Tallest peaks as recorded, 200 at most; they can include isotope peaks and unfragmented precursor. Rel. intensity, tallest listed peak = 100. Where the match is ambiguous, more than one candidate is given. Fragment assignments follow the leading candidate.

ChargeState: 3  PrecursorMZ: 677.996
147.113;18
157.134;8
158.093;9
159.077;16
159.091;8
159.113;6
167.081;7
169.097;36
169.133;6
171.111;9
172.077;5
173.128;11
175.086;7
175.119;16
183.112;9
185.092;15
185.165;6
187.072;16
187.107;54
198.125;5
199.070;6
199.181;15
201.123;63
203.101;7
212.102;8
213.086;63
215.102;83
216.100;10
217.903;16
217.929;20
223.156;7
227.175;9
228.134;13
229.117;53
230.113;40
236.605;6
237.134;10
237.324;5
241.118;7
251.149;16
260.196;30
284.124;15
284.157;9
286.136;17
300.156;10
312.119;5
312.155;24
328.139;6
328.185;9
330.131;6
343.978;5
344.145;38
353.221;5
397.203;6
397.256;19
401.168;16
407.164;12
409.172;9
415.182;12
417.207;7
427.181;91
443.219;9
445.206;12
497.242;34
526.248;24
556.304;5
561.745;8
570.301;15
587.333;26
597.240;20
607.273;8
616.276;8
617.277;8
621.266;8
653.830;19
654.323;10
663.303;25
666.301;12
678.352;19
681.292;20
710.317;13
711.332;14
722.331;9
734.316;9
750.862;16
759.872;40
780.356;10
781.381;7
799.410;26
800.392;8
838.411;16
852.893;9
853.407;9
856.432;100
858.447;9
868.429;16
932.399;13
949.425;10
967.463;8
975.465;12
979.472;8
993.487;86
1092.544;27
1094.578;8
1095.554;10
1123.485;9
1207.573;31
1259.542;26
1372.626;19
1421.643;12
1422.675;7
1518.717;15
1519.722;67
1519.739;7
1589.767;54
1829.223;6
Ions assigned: [(147.11, "y1 +K"), (260.20, "y2 +L"), (397.26, "y3 +H"), (587.33, "y4 +W[+3.9949]"), (799.41, "y6 +PD"), (856.43, "y7 +G"), (993.49, "y8 +H"), (497.24, "y8²⁺"), (1092.54, "y9 +V"), (1207.57, "y10 +D"), (653.83, "y11²⁺ +V"), (711.33, "y12²⁺ +D"), (1518.72, "y13 +P"), (759.87, "y13²⁺"), (1589.77, "y14 +A"), (852.89, "y15²⁺ +D"), (215.10, "b2 +VD"), (328.19, "b3 +I"), (443.22, "b4 +D"), (570.30, "y4-NH3"), (838.41, "y7-H2O"), (975.47, "y8-H2O"), (750.86, "y13-H2O²⁺"), (187.11, "a2"), (284.12, "internal DAP"), (300.16, "internal IDA"), (312.16, "internal PDV"), (330.13, "internal DVD"), (344.15, "internal DID"), (407.16, "internal HGPD"), (415.18, "internal DIDA"), (427.18, "internal PDVD"), (526.25, "internal PDVDV"), (159.09, "W immonium")]
Matches:
- VDIDAPDVDVHGPDW[+3.9949]HLK 90%
Intensity explained: 47%
Source protein: Neuroblast differentiation-associated protein AHNAK (AHNAK, Q09666)
Stretches of unproven order: V1-D2, P13-D14

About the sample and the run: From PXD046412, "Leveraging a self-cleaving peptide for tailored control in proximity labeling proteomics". Sample species: Homo sapiens. Sample details: material: cells; extract: streptavidin pull-down of biotinylated proteins. The digest was prepared with trypsin. Acquisition instrument: Q Exactive HF. Note that fragments of known charge are reported as if singly charged.